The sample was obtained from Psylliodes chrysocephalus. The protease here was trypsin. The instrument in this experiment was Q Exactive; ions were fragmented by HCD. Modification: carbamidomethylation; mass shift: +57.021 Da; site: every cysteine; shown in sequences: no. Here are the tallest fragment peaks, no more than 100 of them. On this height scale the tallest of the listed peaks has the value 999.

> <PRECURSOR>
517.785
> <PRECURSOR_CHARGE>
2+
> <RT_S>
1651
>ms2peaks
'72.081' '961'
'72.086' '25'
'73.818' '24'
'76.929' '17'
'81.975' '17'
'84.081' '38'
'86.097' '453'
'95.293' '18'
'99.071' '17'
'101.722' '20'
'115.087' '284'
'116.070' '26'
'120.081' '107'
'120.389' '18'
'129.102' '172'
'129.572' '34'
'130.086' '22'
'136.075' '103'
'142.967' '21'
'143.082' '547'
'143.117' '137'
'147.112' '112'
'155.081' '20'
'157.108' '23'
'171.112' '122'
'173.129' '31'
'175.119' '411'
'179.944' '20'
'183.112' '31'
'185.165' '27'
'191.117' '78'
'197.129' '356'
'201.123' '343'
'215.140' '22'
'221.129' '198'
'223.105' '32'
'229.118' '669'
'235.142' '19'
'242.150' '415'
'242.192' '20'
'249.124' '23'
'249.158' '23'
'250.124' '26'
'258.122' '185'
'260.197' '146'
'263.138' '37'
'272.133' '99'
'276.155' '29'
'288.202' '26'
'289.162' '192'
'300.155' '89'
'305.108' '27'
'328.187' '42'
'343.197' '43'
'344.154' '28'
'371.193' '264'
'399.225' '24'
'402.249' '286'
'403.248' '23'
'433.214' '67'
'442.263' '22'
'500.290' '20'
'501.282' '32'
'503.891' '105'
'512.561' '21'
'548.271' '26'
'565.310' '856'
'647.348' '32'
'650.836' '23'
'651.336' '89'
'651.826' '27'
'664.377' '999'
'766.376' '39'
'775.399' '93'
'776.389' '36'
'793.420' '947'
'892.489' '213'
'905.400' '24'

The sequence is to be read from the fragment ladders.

The precursor has m/z 517.785 and charge 2+, which gives a neutral mass of 1033.555 Da.

y ladder as read from the C-terminus, with water plus a proton (19.018) as the base:
y1 175.119: +156.101 = R
y2 289.162: +114.043 = N
y3 402.249: +113.087 = L/I
y4 565.310: +163.061 = Y
y5 664.377: +99.067 = V
y6 793.420: +129.043 = E
y7 892.489: +99.069 = V
Last y ion to MH+: 142.07 = a mass that would fit A + A

Stepping through the b ions from the N-terminus, beginning from a proton (1.007):
b2 143.082: +142.075 = a mass that would fit A + A
b3 242.150: +99.068 = V
b4 371.193: +129.043 = E

From these steps alone: <142.075>VEVYLNR. Each L may be isoleucine.

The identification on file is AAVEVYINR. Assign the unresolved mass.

142.075 Da is AA, whose residues add up to 142.074.
The whole peptide comes to 1033.556 Da, against 1033.555 measured.

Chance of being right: 99%
Ions assigned: 72.081 -> immonium V, 86.097 -> immonium L/I, 115.087 -> a2+, 136.075 -> immonium Y, 143.082 -> b2+, 143.117 -> internal AV-CO, 157.108 -> y1-H2O+, 171.112 -> internal AV, 175.119 -> y1+, 201.123 -> internal VE-CO, 229.118 -> internal VE, 235.142 -> internal VY-CO, 242.150 -> b3+, 263.138 -> internal VY, 272.133 -> y2-NH3+, 289.162 -> y2+, 300.155 -> internal AVE, 328.187 -> internal VEV, 343.197 -> a4+, 371.193 -> b4+, 399.225 -> internal AVEV, 402.249 -> y3+, 565.310 -> y4+, 647.348 -> y5-NH3+, 664.377 -> y5+, 776.389 -> y6-NH3+, 793.420 -> y6+, 892.489 -> y7+